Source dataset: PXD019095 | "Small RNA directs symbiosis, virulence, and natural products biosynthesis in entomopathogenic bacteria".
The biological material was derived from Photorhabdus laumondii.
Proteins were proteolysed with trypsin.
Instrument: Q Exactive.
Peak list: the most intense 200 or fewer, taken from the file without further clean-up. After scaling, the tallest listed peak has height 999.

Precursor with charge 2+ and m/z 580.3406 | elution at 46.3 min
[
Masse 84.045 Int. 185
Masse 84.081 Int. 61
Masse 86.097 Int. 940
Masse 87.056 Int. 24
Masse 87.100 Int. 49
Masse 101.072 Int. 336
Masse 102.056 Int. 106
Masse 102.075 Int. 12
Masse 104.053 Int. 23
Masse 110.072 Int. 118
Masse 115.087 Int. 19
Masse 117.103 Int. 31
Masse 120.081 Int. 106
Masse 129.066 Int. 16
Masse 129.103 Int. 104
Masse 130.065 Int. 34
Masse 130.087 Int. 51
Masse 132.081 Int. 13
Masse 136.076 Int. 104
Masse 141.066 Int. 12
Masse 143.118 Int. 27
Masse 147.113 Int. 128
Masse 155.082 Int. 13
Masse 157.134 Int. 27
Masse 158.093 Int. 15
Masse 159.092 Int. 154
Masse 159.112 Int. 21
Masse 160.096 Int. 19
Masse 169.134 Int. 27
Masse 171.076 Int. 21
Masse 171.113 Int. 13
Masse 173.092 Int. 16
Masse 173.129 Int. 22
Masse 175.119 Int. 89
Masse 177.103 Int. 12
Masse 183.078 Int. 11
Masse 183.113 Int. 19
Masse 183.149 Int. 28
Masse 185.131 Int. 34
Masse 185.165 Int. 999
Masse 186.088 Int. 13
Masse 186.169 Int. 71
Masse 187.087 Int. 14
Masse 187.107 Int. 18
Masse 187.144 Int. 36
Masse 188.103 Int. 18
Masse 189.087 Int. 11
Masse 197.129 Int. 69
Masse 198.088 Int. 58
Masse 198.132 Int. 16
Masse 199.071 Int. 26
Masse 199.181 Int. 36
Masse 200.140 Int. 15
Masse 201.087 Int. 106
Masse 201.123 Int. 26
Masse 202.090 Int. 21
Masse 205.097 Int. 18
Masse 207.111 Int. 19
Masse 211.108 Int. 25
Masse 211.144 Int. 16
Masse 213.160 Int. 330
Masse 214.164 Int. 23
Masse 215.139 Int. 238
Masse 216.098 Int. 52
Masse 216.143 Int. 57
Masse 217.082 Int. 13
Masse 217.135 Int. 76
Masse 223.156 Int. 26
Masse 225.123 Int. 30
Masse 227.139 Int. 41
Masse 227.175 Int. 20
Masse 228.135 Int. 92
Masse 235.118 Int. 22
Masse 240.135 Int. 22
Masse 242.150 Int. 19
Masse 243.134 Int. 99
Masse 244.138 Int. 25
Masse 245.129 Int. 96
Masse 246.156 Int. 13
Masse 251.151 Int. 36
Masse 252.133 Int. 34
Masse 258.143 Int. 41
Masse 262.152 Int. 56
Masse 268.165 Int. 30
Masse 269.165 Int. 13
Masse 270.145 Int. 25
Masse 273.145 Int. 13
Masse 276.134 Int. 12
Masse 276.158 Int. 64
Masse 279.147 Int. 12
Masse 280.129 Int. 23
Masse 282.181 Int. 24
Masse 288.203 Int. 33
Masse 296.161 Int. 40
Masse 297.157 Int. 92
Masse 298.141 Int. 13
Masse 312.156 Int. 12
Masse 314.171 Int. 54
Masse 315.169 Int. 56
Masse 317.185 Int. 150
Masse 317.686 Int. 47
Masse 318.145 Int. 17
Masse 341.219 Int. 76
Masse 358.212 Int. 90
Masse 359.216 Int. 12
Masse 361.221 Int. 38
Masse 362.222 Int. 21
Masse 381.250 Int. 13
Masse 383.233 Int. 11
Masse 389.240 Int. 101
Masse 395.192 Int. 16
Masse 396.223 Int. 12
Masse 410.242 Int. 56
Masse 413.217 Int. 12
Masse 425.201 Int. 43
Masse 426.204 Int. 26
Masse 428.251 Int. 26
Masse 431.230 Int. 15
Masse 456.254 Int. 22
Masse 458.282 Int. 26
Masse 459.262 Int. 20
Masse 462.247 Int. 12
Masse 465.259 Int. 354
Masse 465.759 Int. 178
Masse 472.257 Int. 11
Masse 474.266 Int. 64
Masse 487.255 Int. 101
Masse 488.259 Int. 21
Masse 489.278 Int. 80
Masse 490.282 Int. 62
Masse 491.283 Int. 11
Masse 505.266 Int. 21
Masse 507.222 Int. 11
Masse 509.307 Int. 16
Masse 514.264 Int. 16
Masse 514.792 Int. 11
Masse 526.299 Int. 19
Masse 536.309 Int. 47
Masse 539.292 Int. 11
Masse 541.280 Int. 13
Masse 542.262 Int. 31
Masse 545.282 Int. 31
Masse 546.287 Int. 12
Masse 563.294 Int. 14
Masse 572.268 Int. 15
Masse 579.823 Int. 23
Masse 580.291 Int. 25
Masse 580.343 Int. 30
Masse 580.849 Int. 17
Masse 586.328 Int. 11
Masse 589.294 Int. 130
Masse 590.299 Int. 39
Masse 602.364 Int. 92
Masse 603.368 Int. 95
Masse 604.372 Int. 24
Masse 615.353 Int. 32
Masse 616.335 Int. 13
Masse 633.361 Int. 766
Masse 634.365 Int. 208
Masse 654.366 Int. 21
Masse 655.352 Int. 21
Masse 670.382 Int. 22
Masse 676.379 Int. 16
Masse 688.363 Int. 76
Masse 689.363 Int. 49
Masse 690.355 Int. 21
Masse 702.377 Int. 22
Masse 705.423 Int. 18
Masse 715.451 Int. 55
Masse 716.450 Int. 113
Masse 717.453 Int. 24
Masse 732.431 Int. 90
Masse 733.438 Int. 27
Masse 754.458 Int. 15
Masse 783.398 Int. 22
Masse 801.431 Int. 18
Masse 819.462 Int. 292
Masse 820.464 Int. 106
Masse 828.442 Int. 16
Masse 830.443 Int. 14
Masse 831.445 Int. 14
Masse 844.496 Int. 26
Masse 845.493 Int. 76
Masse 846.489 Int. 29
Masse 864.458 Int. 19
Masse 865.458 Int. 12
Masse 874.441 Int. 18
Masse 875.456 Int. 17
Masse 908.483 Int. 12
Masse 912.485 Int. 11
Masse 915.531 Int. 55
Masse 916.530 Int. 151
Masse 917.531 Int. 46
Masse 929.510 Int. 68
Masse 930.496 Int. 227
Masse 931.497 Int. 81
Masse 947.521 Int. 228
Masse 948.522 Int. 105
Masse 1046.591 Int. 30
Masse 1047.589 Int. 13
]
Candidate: LVQSVPFLEK 0.99
Modifications: none
Calculated mass: 1158.6649 Da
Error: +1.5 ppm
Intensity explained: 67%
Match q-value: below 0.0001
Taxon: Photorhabdus laumondii
Precursor neutral mass: 1158.667 Da
Annotated peaks: 84.045 imm. E-H2O | 84.081 imm. K-NH3 | 86.097 imm. L/I | 87.100 imm. L/I 13C | 101.072 imm. Q | 102.056 imm. E | 102.075 imm. Q 13C | 120.081 imm. F | 129.103 y1-H2O | 130.087 y1-NH3 | 147.113 y1 | 159.112 internal SV-CO | 169.134 internal VP-CO | 185.165 a2 | 186.169 a2 13C | 187.107 internal SV | 188.103 internal QS-CO | 197.129 internal VP | 198.088 internal QS-H2O | 198.132 internal VP 13C | 200.140 internal VQ-CO | 213.160 b2 | 214.164 b2 13C | 215.139 internal LE-CO | 216.098 internal QS | 216.143 internal LE-CO 13C | 217.135 internal PF-CO | 225.123 internal LE-H2O | 228.135 internal VQ | 243.134 internal LE | 244.138 internal LE 13C | 245.129 internal PF | 258.143 y2-H2O | 276.158 y2 | 297.157 internal VQS-H2O | 315.169 internal VQS | 317.185 y5++ | 317.686 y5++ 13C | 341.219 b3 | 358.212 internal PFL | 359.216 internal PFL 13C | 389.240 y3 | 428.251 b4 | 431.230 internal SVPF | 465.259 y8-H2O++ | 465.759 y8-H2O++ 13C | 474.266 y8++ | 487.255 internal PFLE | 488.259 internal PFLE 13C | 509.307 b5-H2O | 514.792 y9-H2O++ | 536.309 y4 | 580.343 p++ | 580.849 p++ 13C | 615.353 y5-H2O | 616.335 y5-NH3 | 633.361 y5 | 634.365 y5 13C | 732.431 y6 | 733.438 y6 13C | 819.462 y7 | 820.464 y7 13C | 929.510 y8-H2O | 930.496 y8-NH3 | 931.497 y8-NH3 13C | 947.521 y8 | 948.522 y8 13C | 1046.591 y9 | 1047.589 y9 13C